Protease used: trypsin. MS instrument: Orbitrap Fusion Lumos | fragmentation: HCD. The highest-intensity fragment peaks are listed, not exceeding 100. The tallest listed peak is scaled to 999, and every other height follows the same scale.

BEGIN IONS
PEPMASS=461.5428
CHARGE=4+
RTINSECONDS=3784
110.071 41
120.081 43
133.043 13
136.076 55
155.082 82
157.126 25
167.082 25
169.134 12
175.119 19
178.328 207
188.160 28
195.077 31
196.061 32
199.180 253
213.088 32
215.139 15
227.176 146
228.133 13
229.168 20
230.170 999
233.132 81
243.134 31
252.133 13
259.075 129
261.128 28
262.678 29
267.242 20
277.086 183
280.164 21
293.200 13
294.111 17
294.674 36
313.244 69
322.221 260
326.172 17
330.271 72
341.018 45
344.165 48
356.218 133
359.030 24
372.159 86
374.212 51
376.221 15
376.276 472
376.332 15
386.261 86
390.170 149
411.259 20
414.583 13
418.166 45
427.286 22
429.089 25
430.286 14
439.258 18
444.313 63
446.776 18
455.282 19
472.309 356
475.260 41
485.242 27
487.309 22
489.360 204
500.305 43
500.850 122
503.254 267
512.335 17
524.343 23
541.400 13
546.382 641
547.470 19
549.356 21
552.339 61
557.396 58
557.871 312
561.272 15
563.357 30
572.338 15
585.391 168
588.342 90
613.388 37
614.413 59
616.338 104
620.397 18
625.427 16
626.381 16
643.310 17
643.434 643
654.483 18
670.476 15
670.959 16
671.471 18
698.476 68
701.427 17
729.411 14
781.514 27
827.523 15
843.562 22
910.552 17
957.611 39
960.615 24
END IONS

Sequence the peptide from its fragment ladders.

From precursor m/z 461.5428 and charge 4+, the neutral mass comes to 1842.142 Da.

The y-ion series, read from the C-terminus, with a start of 19.018 (water plus a proton):
y1 376.276: +357.258 = K(+229.16)
y2 489.360: +113.084 = L/I
y3 546.382: +57.022 = G
y4 643.434: +97.052 = P
Gap between the last y ion and the whole peptide (MH+): 1199.72 = a stretch of undetermined residues

b series, N-terminal residue first, counted from a proton (1.007):
b2 227.176: +226.169 = maybe L/I + L/I
b3 356.218: +129.042 = E
b4 503.254: +147.036 = M(+15.99)
b5 616.338: +113.084 = L/I

Between the cleavages of b 616.338 and y 643.434, by the precursor mass: 584.38 = a stretch of undetermined residues

So far the sequence reads (226.169 Da)EM[Oxidation]L(584.38 Da)PGLK[TMT6plex], with masses in place of the unread parts. L stands for leucine or isoleucine, which have the same mass.

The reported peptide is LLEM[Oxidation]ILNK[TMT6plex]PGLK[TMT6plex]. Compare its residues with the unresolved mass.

226.169: LL, 226.168 by calculation
584.38: LNK[TMT6plex], 584.385 by calculation
The whole peptide comes to 1842.142 Da, against 1842.142 measured.

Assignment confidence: high
Annotation:
376.276: y1
489.360: y2
546.382: y3
643.434: y4
322.221: y4^2
500.850: y5^2
557.871: y6^2
614.413: y7^2
670.959: y8^2
227.176: b2
356.218: b3
503.254: b4
616.338: b5
625.427: y4-18
549.356: y6-17^2
439.258: b4-64
485.242: b4-18
552.339: b5-64
199.180: a2
475.260: a4
588.342: a5
155.082: internal PG
215.139: internal LE-28
228.133: internal LN
233.132: internal M[Oxidation]I-28
243.134: internal LE
259.075: internal EM[Oxidation]-18
261.128: internal M[Oxidation]I
277.086: internal EM[Oxidation]
372.159: internal LEM[Oxidation]-18
374.212: internal M[Oxidation]IL
390.170: internal LEM[Oxidation]
444.313: internal NK[TMT6plex]-28
472.309: internal NK[TMT6plex]
585.391: internal LNK[TMT6plex]
626.381: internal NK[TMT6plex]PG
698.476: internal ILNK[TMT6plex]
230.170: tag ion